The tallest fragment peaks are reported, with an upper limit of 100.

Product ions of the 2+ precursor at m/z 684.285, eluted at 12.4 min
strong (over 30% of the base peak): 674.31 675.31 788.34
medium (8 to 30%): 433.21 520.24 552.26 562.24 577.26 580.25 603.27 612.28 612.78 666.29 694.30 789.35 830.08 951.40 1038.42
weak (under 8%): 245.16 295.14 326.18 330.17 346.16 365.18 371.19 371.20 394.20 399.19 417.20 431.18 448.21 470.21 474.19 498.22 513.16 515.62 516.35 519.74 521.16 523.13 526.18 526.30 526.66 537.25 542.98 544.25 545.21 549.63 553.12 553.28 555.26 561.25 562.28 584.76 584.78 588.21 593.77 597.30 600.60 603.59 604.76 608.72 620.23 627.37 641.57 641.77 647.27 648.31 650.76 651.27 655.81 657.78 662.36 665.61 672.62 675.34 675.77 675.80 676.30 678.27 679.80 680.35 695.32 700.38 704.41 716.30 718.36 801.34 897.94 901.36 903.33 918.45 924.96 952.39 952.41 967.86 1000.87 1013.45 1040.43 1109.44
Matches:
1) GSGGASYNPGSHGGY, very high
Modifications: none
Calculated monoisotopic mass: 1366.5538 Da
Intensity explained: 44%
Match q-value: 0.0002
Source protein: Interleukin enhancer-binding factor 3 (ILF3, Q12906)
Observed mass: 1366.555 Da
Annotated peaks: y4 = 433.21, y5 = 520.24, y6 = 577.26, y7 = 674.31, y8 = 788.34, y9 = 951.40, y10 = 1038.42, y11 = 1109.44, y13 2+ = 612.28, b5 = 330.17, b6 = 417.20, b7 = 580.25, b8 = 694.30, y13-H2O 2+ = 603.27, b6-H2O = 399.19, b7-H2O = 562.24, b11-NH3 = 918.45, a7 = 552.26, a8 = 666.29, b8 M+1 = 695.32, y8 M+1 = 789.35, y9 M+1 = 952.39

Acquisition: Organism(s): Homo sapiens. Sample details: material: neural retina; clinical group: healthy (no visual impairment). Peptides were generated by digestion with chymotrypsin. Acquired on timsTOF Pro 2. MS2 resolution: low (0.5 m/z tolerance).